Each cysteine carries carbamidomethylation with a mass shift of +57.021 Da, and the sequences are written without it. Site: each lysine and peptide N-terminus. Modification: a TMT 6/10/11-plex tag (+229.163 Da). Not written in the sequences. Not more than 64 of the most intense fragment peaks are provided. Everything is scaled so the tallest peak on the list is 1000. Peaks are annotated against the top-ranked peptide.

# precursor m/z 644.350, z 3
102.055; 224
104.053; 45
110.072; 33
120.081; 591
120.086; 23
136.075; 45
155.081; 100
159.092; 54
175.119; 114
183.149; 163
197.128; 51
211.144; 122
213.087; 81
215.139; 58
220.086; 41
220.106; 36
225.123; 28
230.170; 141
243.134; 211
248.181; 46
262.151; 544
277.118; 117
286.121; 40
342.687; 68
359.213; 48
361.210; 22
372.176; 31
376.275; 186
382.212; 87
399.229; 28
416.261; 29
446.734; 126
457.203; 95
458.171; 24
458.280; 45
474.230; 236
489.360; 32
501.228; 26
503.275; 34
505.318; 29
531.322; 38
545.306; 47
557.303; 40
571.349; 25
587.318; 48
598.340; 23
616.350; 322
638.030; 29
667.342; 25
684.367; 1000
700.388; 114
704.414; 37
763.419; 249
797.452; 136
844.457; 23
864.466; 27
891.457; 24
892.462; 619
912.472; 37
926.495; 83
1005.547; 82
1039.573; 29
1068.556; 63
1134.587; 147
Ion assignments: immonium E 102.055, immonium F 120.081, y1 175.119, int(LP-CO) 183.149, int(LP) 211.144, int(PD) 213.087, int(EL-CO) 215.139, int(EL-H2O) 225.123, cleaved tag 230.170, int(EL) 243.134, y2 262.151, int(FE) 277.118, y6^2 342.687, b1 359.213, int(ELE) 372.176, y7^2 399.229, y4-NH3 457.203, b2 458.280, y4 474.230, y5 587.318, b4-H2O 598.340, b4 616.350, y6-NH3 667.342, y6 684.367, b5 763.419, y7 797.452, a6 864.466, b6 892.462, y8 926.495, b7 1005.547, y9 1039.573, b8 1134.587
Top hit: EVSAFELELPLPDSR
Match probability: 99%
Modified residues: only the fixed ones | Chemical formula: C84[13C]4H140N19[15N]O28 | Bonds covered: 12 of 14 | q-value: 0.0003 | Stretches of unproven order: S3-A4, P12-D13

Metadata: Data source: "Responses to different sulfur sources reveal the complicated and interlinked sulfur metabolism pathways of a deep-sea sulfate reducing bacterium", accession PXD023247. The biological source of the sample is Oceanidesulfovibrio marinus. Experimental condition: run type: fraction series; strain: CS1; material: cells. Digestion: trypsin. Instrument = Q Exactive Plus; fragmentation = HCD.